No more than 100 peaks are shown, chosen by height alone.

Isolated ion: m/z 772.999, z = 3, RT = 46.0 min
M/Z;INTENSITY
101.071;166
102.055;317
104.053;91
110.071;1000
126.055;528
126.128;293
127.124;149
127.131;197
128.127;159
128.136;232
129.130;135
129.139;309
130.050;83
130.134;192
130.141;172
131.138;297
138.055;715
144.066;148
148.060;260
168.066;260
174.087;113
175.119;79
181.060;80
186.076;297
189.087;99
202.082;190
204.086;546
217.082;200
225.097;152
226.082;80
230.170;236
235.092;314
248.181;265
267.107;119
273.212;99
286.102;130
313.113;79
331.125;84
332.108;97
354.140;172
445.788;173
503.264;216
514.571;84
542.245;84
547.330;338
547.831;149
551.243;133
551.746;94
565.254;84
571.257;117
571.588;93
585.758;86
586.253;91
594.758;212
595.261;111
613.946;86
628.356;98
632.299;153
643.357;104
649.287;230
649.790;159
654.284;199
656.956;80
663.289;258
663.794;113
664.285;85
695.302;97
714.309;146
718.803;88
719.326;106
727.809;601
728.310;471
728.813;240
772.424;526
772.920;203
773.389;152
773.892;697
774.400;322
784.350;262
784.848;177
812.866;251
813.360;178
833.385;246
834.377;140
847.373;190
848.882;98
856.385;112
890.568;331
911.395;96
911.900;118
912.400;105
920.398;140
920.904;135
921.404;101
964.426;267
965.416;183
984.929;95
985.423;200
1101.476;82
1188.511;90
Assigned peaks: 101.071 (imm(Q)), 102.055 (imm(E)), 104.053 (imm(M)), 110.071 (imm(H)), 126.128 (tag reporter), 127.124 (tag reporter), 127.131 (tag reporter), 128.127 (tag reporter), 128.136 (tag reporter), 129.130 (tag reporter), 129.139 (tag reporter), 130.050 (y1-H2O), 130.134 (tag reporter), 130.141 (tag reporter), 131.138 (tag reporter), 148.060 (y1), 174.087 (int(SN-CO)), 202.082 (int(SN)), 217.082 (y2-H2O), 225.097 (int(HS)), 230.170 (intact tag), 235.092 (y2), 267.107 (int(HE)), 273.212 (a1), 331.125 (y3-H2O), 332.108 (y3-NH3), 354.140 (int(SHE)), 503.264 (b3), 542.245 (b8-H2O++), 551.243 (b8++), 551.746 (b8++ 13C), 585.758 (b9-H2O++), 586.253 (b9-NH3++), 594.758 (b9++), 595.261 (b9++ 13C), 632.299 (b4), 654.284 (b10-H2O++), 663.289 (b10++), 663.794 (b10++ 13C), 718.803 (b11-H2O++), 719.326 (b5), 727.809 (b11++), 728.310 (b11++ 13C), 728.813 (b11++ 13C2), 784.350 (b12++), 784.848 (b12++ 13C), 812.866 (b13++), 813.360 (b13++ 13C), 833.385 (b6), 847.373 (b14-H2O++), 856.385 (b14++), 911.395 (b15-H2O++), 911.900 (b15-NH3++), 912.400 (b15-NH3++ 13C), 920.398 (b15++), 920.904 (b15++ 13C), 921.404 (b15++ 13C2), 964.426 (b7), 984.929 (b16++), 985.423 (b16++ 13C), 1101.476 (b8), 1188.511 (b9)
Proposed peptide: (+229.16)-ASDESNMHSHEIGSQENSE
Chance of being right: 0.99
Other possibilities: none
PTMs: a TMT 6/10/11-plex tag on the N-terminus
Theoretical neutral mass: 2315.9763 Da
Cleavages seen: 16 of 18
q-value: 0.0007
Observed mass: 2315.975 Da

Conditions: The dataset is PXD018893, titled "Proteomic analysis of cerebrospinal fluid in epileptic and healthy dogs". The sample was prepared from Canis lupus familiaris. Sample details: material: cerebrospinal fluid. Digestion of the proteins employed trypsin. The mass spectrometer was Q Exactive Plus.